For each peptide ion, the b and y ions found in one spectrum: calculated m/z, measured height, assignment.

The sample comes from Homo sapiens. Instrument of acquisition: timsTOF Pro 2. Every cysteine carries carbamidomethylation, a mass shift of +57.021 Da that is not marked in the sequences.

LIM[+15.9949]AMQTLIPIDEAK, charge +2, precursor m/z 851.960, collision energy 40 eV
374.211 43 b3
445.248 90 b4
462.219 32 y4
575.304 50 y5
576.288 43 b5
672.356 100 y6
704.347 38 b6
785.440 32 y7
805.395 33 b7
918.479 30 b8
999.572 27 y9
1031.563 26 b9
1127.631 28 y10
1128.616 33 b10
1329.708 23 y12

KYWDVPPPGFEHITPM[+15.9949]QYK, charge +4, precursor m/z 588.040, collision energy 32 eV
292.166 12 b2
297.140 4 b4++
310.176 10 y2
341.665 4 y5++
392.189 9 y6++
395.200 6 b6++
438.235 7 y3
478.245 15 b3
517.260 8 y8++
581.782 4 y9++
585.270 8 y4
593.272 52 b4
594.298 3 b10++
655.316 11 y10++
658.819 5 b11++
682.323 36 y5
683.827 10 y11++
692.340 100 b5
732.353 41 y12++
780.879 38 y13++
783.371 16 y6
783.891 1 b13++
789.393 12 b6
829.406 10 y14++
834.414 3 b14++
886.446 3 b7
896.455 11 y7
936.453 2 y16++
1033.514 2 y8
1040.520 3 b9
1162.556 4 y9
1187.588 4 b10
1309.625 2 y10
1366.646 4 y11

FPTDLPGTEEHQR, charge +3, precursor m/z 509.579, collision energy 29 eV
245.128 54 b2
400.188 70 y6++
428.699 96 y7++
440.236 45 y3
477.225 85 y8++
533.767 68 y9++
569.279 100 y4
574.287 51 b5
591.281 93 y10++
641.805 89 y11++
690.331 60 y12++
698.322 47 y5
728.361 56 b7
799.369 57 y6
856.391 58 y7
953.444 69 y8
1181.555 36 y10

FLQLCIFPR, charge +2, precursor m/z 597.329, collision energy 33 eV
261.160 44 b2
272.172 89 y2
389.218 61 b3
419.240 53 y3
502.302 50 b4
532.324 67 y4
662.333 37 b5
692.355 56 y5
805.439 65 y6
933.497 100 y7
1046.582 62 y8

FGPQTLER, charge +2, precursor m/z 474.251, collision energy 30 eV
304.162 100 y2
417.246 74 y3
430.208 11 b4
518.293 65 y4
646.352 54 y5
743.405 48 y6
773.383 63 b7
800.426 74 y7

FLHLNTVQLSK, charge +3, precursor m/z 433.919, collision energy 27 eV
234.145 95 y2
347.229 100 y3
475.287 79 y4
511.303 82 b4
576.840 90 y10++
625.346 91 b5
726.393 79 b6
902.531 33 y8

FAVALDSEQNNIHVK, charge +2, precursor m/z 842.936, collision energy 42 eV
219.113 60 b2
318.181 53 b3
383.240 100 y3
389.218 76 b4
496.324 49 y4
502.302 46 b5
610.367 33 y5
617.329 52 b6
704.361 22 b7
724.410 42 y6
852.469 59 y7
961.463 16 b9
981.511 48 y8
1068.543 25 y9
1075.505 33 b10
1183.570 35 y10
1296.654 18 y11
1367.691 20 y12
1439.691 48 b13

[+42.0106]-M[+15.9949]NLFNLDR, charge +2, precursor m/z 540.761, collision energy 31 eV
290.146 50 y2
304.096 28 b2
403.230 58 y3
417.180 54 b3
517.273 93 y4
664.341 99 y5
777.425 90 y6
791.376 50 b6
891.468 100 y7

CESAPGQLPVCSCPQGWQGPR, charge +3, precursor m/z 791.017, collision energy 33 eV
272.172 73 y2
290.081 43 b2
329.193 61 y3
377.113 37 b3
448.150 100 b4
457.252 55 y4
463.236 66 y8++
543.251 50 y9++
586.767 78 y10++
643.331 18 y5
666.782 49 y11++
700.353 86 y6
716.316 48 y12++
730.282 58 b7
764.843 59 y13++
821.385 48 y14++
828.411 46 y7
843.367 73 b8
925.464 73 y8
962.451 38 y17++
997.970 43 y18++
1039.488 26 b10
1041.486 36 y19++
1085.495 33 y9
1172.527 40 y10
1199.518 39 b11
1286.550 39 b12
1332.557 32 y11
1446.581 30 b13